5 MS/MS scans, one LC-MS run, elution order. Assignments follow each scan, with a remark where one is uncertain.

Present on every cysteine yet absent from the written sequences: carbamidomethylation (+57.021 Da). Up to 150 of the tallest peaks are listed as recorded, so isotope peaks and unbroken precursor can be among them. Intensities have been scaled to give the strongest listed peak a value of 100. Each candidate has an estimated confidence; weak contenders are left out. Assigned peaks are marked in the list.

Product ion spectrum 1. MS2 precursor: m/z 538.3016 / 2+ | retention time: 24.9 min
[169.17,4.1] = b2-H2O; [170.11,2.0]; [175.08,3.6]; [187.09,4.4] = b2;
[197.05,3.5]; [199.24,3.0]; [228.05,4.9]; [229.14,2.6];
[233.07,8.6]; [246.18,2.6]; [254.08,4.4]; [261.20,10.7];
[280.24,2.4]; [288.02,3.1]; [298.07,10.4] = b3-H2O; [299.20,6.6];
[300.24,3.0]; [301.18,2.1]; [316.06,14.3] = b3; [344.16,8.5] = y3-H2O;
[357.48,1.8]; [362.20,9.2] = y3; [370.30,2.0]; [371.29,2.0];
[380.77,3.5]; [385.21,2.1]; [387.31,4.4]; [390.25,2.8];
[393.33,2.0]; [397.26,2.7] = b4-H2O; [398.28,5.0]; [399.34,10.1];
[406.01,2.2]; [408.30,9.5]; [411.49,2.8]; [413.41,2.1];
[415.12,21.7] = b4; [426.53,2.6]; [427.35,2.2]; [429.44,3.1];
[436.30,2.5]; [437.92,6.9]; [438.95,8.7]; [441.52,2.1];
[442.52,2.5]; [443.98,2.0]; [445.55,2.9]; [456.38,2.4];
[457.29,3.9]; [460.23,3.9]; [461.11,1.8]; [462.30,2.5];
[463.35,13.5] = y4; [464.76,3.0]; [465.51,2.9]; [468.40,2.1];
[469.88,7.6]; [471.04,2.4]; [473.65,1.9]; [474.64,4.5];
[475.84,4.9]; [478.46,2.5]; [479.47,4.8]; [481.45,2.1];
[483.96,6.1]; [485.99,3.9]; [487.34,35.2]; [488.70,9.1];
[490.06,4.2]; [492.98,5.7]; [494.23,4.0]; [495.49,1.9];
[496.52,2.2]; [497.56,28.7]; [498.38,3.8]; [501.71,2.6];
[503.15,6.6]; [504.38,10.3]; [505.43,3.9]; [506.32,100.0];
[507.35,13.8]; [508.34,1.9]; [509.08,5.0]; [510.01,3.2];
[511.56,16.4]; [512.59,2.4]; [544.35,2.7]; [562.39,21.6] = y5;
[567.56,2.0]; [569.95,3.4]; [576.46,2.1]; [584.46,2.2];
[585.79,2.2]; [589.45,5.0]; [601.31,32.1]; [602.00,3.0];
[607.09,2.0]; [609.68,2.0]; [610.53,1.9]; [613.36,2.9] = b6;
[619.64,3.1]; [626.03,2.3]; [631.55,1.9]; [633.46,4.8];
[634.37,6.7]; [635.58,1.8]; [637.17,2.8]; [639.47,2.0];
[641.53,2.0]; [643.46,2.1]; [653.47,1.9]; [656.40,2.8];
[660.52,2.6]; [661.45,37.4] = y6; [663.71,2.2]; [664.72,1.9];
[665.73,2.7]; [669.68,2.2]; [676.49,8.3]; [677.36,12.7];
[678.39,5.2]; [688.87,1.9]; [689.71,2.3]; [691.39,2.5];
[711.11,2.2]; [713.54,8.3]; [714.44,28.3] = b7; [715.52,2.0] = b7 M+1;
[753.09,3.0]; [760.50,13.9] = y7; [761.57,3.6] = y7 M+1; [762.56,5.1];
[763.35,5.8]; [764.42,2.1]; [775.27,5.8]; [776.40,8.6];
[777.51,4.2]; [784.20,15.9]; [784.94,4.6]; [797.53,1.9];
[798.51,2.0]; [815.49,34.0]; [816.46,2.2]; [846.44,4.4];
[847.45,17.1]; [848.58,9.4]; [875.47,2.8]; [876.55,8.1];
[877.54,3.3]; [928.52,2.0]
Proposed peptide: [Formyl]-TGEVVVTSKK
Confidence in the match: tentative, 55%
Lower-ranked matches: T[Formyl]GEVVVTSKK (speculative, 20%)
The doubt is over which residue is modified.

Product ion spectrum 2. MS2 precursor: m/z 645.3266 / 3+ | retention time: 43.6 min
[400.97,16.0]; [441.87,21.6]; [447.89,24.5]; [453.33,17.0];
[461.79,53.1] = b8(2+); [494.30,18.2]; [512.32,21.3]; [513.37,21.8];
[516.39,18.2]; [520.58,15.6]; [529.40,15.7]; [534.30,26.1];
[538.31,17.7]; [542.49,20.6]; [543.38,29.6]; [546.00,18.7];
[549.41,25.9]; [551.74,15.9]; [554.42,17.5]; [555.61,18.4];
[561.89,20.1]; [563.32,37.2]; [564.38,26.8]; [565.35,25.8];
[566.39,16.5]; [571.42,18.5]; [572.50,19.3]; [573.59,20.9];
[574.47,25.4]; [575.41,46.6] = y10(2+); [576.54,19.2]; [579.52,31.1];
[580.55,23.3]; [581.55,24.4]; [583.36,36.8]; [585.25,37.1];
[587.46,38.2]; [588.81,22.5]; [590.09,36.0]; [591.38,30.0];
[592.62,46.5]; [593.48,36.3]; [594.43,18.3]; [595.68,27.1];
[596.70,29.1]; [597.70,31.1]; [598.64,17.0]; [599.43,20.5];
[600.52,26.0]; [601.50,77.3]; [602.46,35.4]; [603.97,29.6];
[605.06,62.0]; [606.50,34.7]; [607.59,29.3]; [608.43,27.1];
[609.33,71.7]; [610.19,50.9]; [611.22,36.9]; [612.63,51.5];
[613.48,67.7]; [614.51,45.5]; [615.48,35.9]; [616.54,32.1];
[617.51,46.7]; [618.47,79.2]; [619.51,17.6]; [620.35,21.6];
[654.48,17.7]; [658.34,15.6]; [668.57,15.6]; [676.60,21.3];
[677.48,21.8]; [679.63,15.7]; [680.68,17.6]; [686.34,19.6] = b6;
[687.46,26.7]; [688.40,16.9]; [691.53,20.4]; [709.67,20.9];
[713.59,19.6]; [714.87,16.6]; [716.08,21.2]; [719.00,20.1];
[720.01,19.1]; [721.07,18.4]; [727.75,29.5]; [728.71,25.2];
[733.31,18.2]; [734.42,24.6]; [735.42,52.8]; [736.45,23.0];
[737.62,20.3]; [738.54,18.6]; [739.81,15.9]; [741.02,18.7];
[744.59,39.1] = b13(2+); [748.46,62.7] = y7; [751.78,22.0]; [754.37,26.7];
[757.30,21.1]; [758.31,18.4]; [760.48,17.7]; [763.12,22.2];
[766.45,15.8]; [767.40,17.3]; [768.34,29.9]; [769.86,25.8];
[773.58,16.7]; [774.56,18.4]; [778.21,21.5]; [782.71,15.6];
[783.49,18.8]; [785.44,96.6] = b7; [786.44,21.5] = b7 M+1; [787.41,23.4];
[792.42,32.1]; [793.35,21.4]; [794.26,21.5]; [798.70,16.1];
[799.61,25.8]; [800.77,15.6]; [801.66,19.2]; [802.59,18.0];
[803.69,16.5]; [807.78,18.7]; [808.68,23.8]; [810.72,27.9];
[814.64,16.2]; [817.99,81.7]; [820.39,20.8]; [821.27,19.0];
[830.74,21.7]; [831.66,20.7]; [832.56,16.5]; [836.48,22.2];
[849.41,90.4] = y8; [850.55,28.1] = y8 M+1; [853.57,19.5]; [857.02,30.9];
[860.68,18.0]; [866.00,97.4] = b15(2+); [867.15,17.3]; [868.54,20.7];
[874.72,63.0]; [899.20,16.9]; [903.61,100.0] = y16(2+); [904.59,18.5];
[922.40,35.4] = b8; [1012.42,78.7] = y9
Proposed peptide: KGQICVVHYTGMLQN[Deamidated]GK
Confidence in the match: good, 85%
Lower-ranked matches: KGQICVVHYTGMLQ[Deamidated]NGK (speculative, 10%)
The doubt is over which residue is modified.
Mods: deamidation on N15 | Share of listed intensity explained: 18%

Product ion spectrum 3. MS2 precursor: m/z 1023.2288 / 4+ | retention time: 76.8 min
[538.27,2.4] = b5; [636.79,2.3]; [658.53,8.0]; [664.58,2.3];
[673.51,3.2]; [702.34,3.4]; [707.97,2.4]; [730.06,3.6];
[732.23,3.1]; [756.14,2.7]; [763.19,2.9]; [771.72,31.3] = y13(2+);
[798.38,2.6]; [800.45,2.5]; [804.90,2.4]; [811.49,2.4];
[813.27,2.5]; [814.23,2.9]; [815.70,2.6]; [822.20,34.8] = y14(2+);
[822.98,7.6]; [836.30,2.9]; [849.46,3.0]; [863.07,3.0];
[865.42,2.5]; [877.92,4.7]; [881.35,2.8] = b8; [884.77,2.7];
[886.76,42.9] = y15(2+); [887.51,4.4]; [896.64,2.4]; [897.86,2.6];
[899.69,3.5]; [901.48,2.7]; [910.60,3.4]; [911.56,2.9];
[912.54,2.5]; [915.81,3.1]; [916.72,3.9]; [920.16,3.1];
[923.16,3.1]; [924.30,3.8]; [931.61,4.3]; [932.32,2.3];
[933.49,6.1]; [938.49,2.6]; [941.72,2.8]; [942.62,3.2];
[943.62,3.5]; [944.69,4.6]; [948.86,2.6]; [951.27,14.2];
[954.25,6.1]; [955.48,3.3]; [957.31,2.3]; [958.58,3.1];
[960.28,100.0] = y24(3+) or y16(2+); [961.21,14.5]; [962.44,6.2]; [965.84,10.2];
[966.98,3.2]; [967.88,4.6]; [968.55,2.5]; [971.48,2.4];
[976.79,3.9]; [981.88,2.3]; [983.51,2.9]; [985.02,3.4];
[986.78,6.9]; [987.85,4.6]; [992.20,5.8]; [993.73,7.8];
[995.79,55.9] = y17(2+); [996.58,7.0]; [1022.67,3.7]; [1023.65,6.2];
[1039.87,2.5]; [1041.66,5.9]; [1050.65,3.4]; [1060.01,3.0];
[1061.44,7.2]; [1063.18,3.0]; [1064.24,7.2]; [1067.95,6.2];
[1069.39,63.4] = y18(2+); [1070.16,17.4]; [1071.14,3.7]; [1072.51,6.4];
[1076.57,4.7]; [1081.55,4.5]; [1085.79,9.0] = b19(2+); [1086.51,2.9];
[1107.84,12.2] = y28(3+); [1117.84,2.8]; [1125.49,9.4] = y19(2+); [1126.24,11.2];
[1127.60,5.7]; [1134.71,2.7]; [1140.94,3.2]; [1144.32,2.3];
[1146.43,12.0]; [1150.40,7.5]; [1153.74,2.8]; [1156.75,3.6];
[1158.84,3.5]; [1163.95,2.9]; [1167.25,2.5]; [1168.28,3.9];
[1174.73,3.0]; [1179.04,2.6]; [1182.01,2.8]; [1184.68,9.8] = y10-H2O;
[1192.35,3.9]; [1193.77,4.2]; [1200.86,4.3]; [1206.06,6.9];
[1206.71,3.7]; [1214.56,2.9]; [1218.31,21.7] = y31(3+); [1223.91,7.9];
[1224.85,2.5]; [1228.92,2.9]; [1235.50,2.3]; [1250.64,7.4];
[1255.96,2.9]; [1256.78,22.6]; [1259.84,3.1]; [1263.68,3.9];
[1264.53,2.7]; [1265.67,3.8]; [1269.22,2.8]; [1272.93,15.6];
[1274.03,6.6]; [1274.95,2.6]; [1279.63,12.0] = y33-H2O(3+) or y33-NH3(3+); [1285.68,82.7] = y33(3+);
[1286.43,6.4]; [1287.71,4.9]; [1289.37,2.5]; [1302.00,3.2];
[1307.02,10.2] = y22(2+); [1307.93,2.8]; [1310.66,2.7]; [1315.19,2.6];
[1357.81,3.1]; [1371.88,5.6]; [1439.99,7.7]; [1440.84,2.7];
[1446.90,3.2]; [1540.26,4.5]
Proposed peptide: SFSDTDDLETVHESDCIFAFETPEIFRPEGILSQR selected as M+2
Confidence in the match: good, 85%
Lower-ranked matches: SFSDTDDLETVHESDCIFAFETPEIFRPEGILSQ[Deamidated]R selected as M+1 (speculative, 15%)
A deamidated peptide is hard to tell from a heavier isotope of the unmodified one.
Mods: only the fixed ones | Share of listed intensity explained: 46%

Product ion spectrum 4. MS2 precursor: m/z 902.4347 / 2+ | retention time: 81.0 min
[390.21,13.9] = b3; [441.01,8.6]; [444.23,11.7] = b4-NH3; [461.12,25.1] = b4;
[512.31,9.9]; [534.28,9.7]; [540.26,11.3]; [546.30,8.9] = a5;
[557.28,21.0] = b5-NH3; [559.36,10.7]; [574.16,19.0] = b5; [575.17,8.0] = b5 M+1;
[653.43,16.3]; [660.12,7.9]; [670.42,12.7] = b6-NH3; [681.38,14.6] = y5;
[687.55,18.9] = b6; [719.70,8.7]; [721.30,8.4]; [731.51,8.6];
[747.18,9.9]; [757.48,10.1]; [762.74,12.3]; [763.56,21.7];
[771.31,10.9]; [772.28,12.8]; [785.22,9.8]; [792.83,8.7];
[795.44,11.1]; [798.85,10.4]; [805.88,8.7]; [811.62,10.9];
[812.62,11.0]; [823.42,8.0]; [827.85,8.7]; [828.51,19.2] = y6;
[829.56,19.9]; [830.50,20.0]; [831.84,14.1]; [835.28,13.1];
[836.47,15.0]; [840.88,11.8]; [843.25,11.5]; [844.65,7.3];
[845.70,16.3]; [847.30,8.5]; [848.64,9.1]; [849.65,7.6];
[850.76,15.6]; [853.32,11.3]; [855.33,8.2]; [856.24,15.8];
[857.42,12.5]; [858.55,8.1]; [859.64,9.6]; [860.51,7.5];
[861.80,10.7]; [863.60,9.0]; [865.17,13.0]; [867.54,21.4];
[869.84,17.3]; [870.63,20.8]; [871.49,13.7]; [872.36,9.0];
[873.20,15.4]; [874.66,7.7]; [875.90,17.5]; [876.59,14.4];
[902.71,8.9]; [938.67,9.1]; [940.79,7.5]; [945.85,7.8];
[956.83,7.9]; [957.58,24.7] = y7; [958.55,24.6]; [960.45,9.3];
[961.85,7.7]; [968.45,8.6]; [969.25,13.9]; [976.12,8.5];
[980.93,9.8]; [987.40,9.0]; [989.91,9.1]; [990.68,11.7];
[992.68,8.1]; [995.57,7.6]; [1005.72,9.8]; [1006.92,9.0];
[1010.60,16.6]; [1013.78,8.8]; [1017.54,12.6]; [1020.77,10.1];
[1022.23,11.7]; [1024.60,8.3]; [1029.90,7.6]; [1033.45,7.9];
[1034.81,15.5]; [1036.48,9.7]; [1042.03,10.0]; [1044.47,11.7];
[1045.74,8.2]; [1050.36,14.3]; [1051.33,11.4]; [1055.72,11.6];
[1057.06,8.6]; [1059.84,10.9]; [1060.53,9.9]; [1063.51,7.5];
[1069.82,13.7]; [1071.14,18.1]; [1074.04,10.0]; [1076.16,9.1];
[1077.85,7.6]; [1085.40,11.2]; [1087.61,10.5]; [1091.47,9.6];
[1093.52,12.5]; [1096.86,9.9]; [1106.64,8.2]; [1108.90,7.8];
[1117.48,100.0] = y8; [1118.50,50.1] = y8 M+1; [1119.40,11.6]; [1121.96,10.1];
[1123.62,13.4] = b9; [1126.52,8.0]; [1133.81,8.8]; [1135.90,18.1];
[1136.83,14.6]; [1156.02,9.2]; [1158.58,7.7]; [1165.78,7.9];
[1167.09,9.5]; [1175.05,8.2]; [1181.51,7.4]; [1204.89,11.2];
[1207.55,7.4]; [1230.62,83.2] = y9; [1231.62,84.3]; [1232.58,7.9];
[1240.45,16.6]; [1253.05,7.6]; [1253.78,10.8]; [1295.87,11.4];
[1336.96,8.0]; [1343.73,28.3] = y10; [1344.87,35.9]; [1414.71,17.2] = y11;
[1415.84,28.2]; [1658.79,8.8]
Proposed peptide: NFQAILCEFET[Formyl]LYK
Confidence in the match: good, 85%
Mods: formylation on T11 | Share of listed intensity explained: 24% | Protein: Aspartate beta-hydroxylase domain-containing protein 2 (Asphd2, Q80VP9) | Location: 168-181

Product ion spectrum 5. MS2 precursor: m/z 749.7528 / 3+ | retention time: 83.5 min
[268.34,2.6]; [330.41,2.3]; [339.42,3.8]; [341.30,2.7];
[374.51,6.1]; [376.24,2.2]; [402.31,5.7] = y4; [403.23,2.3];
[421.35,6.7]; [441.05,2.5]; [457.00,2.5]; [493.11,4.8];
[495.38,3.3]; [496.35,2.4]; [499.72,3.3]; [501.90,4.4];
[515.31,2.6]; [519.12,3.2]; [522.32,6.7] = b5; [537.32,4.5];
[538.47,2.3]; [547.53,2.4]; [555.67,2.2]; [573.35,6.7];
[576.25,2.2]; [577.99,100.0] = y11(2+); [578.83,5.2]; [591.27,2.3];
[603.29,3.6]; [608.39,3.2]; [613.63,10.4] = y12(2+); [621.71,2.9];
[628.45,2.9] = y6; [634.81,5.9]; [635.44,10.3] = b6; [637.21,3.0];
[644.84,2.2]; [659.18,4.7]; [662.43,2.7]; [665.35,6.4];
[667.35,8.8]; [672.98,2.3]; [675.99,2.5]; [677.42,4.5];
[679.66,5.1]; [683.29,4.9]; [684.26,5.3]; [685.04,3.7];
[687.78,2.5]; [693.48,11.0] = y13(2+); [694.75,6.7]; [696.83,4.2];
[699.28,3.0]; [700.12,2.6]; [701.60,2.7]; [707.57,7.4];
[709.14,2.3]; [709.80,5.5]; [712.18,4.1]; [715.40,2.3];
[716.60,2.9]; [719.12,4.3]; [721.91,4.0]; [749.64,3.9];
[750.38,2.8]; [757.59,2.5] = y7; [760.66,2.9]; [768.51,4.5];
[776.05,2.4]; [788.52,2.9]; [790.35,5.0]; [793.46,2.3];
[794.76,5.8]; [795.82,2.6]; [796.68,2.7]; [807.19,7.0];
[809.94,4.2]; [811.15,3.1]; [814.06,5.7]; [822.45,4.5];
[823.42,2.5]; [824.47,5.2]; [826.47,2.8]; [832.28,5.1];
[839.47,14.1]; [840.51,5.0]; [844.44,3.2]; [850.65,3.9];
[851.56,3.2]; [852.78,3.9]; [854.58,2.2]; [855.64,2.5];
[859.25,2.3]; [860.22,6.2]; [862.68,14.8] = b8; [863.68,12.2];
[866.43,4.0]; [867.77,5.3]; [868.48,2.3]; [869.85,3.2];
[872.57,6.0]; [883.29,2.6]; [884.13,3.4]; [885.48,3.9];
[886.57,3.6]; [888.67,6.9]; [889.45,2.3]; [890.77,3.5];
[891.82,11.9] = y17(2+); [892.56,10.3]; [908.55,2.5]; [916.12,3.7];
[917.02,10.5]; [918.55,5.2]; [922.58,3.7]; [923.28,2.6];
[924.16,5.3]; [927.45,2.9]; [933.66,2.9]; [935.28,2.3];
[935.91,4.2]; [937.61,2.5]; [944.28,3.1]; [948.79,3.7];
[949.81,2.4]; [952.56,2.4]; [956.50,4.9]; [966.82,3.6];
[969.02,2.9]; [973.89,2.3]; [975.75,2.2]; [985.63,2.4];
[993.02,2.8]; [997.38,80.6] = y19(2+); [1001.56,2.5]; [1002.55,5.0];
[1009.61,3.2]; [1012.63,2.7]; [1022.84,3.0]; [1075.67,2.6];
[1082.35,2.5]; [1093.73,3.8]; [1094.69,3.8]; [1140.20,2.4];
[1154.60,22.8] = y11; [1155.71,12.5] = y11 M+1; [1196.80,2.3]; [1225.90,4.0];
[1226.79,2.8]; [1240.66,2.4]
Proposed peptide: [Formyl]-LLPIGLNICAPGDQELIALAK
Confidence in the match: good, 90%
Mods: formylation on the N-terminus | Share of listed intensity explained: 36%

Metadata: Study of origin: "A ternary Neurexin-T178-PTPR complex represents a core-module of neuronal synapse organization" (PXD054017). Species listed for the study: Mus musculus and Rattus norvegicus. Sample details: material: brain membrane fraction; treatment: affinity purification with anti-GBRG2; method: Orbitrap Elite, CID top10. The protease used was trypsin. Fragment masses are of low resolution, good to about 0.5 m/z.